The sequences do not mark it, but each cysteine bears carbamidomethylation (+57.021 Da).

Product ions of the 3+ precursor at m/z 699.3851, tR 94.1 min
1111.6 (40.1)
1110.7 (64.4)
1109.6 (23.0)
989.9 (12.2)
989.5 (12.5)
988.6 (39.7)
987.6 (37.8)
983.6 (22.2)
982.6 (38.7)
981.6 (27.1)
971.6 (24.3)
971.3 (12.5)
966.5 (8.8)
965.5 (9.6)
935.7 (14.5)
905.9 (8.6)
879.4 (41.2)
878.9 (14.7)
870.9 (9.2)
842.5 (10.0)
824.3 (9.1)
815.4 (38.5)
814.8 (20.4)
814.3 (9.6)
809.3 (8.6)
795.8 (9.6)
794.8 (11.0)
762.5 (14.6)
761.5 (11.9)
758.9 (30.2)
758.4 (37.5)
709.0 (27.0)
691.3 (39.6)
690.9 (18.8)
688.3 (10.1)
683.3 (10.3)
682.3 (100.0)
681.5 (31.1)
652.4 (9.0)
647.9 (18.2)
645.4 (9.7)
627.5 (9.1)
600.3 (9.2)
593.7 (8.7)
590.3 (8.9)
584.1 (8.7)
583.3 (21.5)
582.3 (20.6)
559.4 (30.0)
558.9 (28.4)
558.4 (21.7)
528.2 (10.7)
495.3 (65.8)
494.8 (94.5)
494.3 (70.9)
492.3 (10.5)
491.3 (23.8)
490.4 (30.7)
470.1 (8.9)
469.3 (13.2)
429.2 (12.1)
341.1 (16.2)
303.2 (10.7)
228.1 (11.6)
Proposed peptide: GVALQLVNDAKPEATVMALR 99%
Intensity explained: 24%
Cleavages seen: 8 of 19
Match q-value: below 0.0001
Taxon: Prymnesium parvum
Identified fragments: b3 (228.1), b5 (469.3), y4 (490.4), y9++ (494.3), y10++ (558.4), b6 (582.3), b7 (681.5), y14++ (758.4), y7 (761.5), y15++ (814.8), b10 (981.6), y9 (987.6), b11 (1109.6)

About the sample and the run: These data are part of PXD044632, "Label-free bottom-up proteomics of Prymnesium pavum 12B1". The sample was taken from Prymnesium parvum. The sample: strain: 12B1; material: lyophilized cell pellet; extract: tryptic peptides (urea/SDS lysate). Digestion was done with trypsin. Acquired on Orbitrap Fusion with CID. The fragment scans are low resolution (about ±0.5 m/z).